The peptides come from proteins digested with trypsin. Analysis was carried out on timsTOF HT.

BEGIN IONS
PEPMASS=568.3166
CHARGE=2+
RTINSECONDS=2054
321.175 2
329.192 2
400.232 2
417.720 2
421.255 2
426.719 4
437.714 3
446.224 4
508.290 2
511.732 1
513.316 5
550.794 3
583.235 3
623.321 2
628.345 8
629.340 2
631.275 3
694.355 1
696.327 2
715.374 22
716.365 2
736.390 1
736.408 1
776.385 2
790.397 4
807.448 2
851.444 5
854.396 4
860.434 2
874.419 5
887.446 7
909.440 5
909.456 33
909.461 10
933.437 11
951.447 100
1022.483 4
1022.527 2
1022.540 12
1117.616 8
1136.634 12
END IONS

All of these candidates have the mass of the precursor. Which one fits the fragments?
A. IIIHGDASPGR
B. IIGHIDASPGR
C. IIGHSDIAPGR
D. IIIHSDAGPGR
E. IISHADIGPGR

The answer is C. Matched ions (b and y): 4 for A, 7 for B, 13 for C, 4 for D and 4 for E.

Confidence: firm
Identified fragments:
y3: 329.192
y4: 400.232
y8-18^2: 417.720
b4: 421.255
y8^2: 426.719
y9-18^2: 446.224
b5: 508.290
y5: 513.316
b6: 623.321
y6: 628.345
y7: 715.374
b7: 736.390
b8: 807.448
y9: 909.456
y10: 1022.540